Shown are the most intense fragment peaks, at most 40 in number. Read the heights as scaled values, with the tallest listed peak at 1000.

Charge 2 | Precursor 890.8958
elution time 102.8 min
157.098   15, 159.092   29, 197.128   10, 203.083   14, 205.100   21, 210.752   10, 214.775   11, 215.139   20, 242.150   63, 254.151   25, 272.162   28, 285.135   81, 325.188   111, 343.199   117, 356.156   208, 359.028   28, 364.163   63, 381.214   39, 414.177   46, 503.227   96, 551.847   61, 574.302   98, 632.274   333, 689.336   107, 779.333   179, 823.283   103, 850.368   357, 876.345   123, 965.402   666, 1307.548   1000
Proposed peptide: AGLTMNDIDAFEFHEA (secure)
Modifications: none
Formula: C78H113N19O27S
Share of listed intensity explained: 82%
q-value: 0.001
Protein: Trifunctional enzyme subunit beta, mitochondrial (HADHB, P55084)
Position in protein: 366-381
Observed mass: 1779.777 Da
Ion assignments:
int. LT-H2O 197.128
int. LT 215.139
b3 242.150
int. GLT-H2O 254.151
int. GLT 272.162
int. FH 285.135
b4-H2O 325.188
b4 343.199
y3 356.156
int. EFH 414.177
y4 503.227
y5 632.274
y6 779.333
y7 850.368
y8 965.402
y11 1307.548

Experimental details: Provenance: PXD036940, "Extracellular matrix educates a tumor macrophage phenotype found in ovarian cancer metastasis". Species: Homo sapiens. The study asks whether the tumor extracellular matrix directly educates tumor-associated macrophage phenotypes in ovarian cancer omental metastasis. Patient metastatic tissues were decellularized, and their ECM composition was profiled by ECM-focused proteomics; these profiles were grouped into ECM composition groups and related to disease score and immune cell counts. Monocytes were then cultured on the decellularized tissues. Digestion of the proteins employed trypsin. The mass spectrometer was Q Exactive.